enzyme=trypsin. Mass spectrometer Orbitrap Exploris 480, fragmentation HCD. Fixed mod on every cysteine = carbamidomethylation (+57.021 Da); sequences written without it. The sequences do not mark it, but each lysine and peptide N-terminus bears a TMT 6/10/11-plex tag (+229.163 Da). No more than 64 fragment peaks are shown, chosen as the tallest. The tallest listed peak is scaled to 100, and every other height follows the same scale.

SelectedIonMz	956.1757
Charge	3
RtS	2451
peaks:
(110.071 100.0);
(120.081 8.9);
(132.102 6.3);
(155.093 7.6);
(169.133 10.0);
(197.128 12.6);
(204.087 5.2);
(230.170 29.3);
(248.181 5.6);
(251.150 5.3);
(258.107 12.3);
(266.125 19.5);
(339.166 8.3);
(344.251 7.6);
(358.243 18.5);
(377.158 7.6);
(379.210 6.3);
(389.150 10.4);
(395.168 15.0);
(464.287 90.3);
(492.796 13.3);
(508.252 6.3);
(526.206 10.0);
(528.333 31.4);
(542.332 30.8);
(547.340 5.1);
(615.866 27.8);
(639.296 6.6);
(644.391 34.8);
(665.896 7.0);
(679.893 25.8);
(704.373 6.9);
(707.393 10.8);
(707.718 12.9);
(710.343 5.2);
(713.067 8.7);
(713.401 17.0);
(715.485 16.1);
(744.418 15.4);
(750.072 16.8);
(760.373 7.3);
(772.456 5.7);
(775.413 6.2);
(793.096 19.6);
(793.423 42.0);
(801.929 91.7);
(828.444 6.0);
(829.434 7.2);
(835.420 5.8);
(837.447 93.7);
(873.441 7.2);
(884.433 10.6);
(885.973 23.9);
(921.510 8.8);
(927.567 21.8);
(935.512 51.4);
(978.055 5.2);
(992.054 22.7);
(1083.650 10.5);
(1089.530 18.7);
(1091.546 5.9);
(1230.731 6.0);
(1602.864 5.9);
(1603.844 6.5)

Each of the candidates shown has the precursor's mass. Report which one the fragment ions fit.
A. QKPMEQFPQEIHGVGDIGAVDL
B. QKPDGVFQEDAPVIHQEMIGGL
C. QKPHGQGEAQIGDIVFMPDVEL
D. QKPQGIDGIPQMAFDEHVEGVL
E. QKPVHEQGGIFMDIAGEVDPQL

Choice B, QKPDGVFQEDAPVIHQEMIGGL. Looking at matched b and y ions, we get 3 for A, 19 for B, 3 for C, 3 for D and 3 for E.

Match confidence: confident
Peak identities: y1 = 132.10, y8 = 884.43, b2 = 715.49, b2^2+ = 358.24, b4 = 927.57, b4^2+ = 464.29, b5^2+ = 492.80, b6 = 1083.65, b6^2+ = 542.33, b7 = 1230.73, b7^2+ = 615.87, b8^2+ = 679.89, b9^2+ = 744.42, b10 = 1602.86, b10^2+ = 801.93, b11^2+ = 837.45, b12^2+ = 885.97, b13^2+ = 935.51, b14^2+ = 992.05, b10-NH3^2+ = 793.42, b11-H2O^2+ = 828.44, int. PV-CO = 169.13, int. PV = 197.13, int. IH = 251.15, int. QE = 258.11, int. HQ = 266.13, int. HQE-H2O = 377.16, int. IHQ = 379.21, int. QEM = 389.15, int. HQE = 395.17, int. IHQE = 508.25, int. HQEM = 526.21, int. PVIHQE = 704.37, Imm-H = 110.07, Imm-F = 120.08, intact tag = 230.17